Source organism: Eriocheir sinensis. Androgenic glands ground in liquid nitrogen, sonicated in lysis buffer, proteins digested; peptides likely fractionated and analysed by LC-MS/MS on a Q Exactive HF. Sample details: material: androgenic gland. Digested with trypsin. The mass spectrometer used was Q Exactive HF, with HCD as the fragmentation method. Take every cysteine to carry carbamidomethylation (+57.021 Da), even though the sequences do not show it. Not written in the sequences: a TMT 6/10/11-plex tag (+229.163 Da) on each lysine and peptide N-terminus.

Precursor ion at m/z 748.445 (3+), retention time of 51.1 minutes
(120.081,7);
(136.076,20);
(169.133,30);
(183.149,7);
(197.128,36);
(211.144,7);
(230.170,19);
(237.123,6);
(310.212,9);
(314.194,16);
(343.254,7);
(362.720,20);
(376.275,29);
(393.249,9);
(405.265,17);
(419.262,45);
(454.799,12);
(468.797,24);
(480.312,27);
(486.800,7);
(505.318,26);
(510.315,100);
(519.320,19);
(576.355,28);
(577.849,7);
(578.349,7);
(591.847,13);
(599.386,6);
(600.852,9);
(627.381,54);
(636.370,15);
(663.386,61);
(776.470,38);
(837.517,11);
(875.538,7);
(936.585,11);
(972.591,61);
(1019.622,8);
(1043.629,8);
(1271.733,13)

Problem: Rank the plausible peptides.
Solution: IHFPLVTYAPVISAEK
Probability: 99%
Other candidates: -

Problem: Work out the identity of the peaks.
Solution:
120.081	immonium F
136.076	immonium Y
169.133	internal PV-CO
183.149	internal PL-CO
197.128	internal PV
211.144	internal PL
230.170	intact tag
310.212	internal PLV
314.194	b3++
343.254	b1
362.720	b4++
376.275	y1
419.262	b5++
468.797	b6++
480.312	b2
486.800	y7++
505.318	y2
510.315	b7-H2O++
519.320	b7++
576.355	y3
591.847	b8-H2O++
599.386	a3
600.852	b8++
627.381	b3
636.370	b9++
663.386	y4
776.470	y5
837.517	b5
875.538	y6
936.585	b6
972.591	y7
1019.622	b7-H2O
1043.629	y8
1271.733	b9

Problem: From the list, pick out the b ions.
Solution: b1, b2, b3, b4, b5, b6, b7, b8 and b9.

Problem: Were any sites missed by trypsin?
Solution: No missed cleavages.